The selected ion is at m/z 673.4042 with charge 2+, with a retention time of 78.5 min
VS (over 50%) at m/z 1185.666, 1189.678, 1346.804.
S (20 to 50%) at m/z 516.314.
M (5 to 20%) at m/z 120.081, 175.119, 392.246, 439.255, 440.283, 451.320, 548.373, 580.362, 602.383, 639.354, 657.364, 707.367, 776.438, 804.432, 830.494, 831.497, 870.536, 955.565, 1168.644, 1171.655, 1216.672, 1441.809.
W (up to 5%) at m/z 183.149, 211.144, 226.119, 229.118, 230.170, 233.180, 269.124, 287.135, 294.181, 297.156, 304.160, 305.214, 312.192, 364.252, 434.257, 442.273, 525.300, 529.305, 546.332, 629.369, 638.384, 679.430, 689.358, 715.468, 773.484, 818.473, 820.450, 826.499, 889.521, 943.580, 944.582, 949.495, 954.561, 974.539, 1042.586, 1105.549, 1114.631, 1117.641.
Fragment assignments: 175.119 y1 | 287.135 y2-NH3 | 304.160 y2 | 305.214 intact tag | 364.252 a1 | 392.246 b1 | 516.314 y4 | 602.383 b3 | 715.468 b4 | 830.494 b5 | 943.580 b6 | 954.561 y8
Interpretation: (+304.21)-SPLLDIVER (very high, 99%)
Mods: a TMTpro tag on the N-terminus
Theoretical neutral mass: 1344.7938 Da
Explained intensity: 16%
Organism: Rattus norvegicus
Measured neutral mass: 1344.794 Da
Residues whose order the peaks leave open: P2-L3

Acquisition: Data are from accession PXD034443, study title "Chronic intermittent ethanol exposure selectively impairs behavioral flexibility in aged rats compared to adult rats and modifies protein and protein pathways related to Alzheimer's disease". The sample originates from Rattus norvegicus. Sample conditions: material: hippocampus; time: aged (70 weeks old at start); tmt mix: ethanol gavage and water gavage rats; fraction: 3. Digested with trypsin. Instrument used: Q Exactive HF.